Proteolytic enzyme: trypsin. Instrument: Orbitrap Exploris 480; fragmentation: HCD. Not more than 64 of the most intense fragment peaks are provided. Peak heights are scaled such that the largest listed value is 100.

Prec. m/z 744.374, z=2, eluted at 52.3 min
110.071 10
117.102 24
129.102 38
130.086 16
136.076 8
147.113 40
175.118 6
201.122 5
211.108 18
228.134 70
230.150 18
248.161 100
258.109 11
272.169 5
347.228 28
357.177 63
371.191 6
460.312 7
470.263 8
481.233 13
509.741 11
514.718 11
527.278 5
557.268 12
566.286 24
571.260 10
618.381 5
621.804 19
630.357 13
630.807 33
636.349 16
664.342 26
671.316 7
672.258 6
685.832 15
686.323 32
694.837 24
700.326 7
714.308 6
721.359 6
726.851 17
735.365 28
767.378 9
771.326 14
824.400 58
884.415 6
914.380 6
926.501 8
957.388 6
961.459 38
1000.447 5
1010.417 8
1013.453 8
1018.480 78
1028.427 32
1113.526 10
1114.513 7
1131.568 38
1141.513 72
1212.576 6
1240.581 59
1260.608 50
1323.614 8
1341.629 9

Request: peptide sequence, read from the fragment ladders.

Precursor: m/z 744.374; charge: 2+; neutral mass: 1486.733 Da.

We read the y series from the C-terminus, starting from water plus a proton (19.018):
y1 147.113: +128.095 = K
y2 248.161: +101.048 = T
y3 347.228: +99.067 = V
y4 460.312: +113.084 = L/I
y6 618.381: +158.069 = a mass that would fit A + S, or G + T
y7 767.378: +148.997 = C(+45.99)
y8 824.400: +57.022 = G
y9 961.459: +137.059 = H
y10 1018.480: +57.021 = G
y11 1131.568: +113.088 = L/I
y12 1260.608: +129.040 = E
Remainder from the last y ion to MH+: 227.13 = a mass that would fit A + R, or L/I + N, or Q + V

The b series goes from the N-terminus, and its starting value is a proton (1.007):
b2 228.134: +227.127 = a mass that would fit A + R, or L/I + N, or Q + V
b3 357.177: +129.043 = E
b4 470.263: +113.086 = L/I
b5 527.278: +57.015 = G
b6 664.342: +137.064 = H
b7 721.359: +57.017 = G
b9 957.388: +236.029 = a mass that would fit C(+45.99) + S
b10 1028.427: +71.039 = A
b11 1141.513: +113.086 = L/I
b12 1240.581: +99.068 = V
b13 1341.629: +101.048 = T
(MH+ - H2O) less the final b ion: 128.10 = K

The complement of y 618.381 lies 87.02 from b 957.388: S

Partial sequence: [227.127]ELGHGC(mmts)SALVTK. L stands for leucine or isoleucine, which have the same mass.

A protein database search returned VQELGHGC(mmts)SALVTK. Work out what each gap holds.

The gap of 227.127 is VQ, calculated 227.127.
Calculated mass 1486.727 Da; observed 1486.733 Da.

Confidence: 0.99
Labelled peaks:
  110.071 Imm-H
  129.102 y1-H2O
  130.086 y1-NH3
  147.113 y1
  201.122 int(VT)
  211.108 b2-NH3
  228.134 b2
  230.150 y2-H2O
  248.161 y2
  258.109 int(QE)
  347.228 y3
  357.177 b3
  371.191 int(QEL)
  460.312 y4
  470.263 b4
  481.233 y9 2+
  509.741 y10 2+
  514.718 b10 2+
  527.278 b5
  566.286 y11 2+
  571.260 b11 2+
  618.381 y6
  621.804 y12-H2O 2+
  630.807 y12 2+
  636.349 a6
  664.342 b6
  671.316 b13 2+
  685.832 y13-H2O 2+
  686.323 y13-NH3 2+
  694.837 y13 2+
  721.359 b7
  735.365 prec-H2O 2+
  767.378 y7
  824.400 y8
  957.388 b9
  961.459 y9
  1010.417 b10-H2O
  1018.480 y10
  1028.427 b10
  1131.568 y11
  1141.513 b11
  1240.581 b12
  1260.608 y12
  1323.614 b13-H2O
  1341.629 b13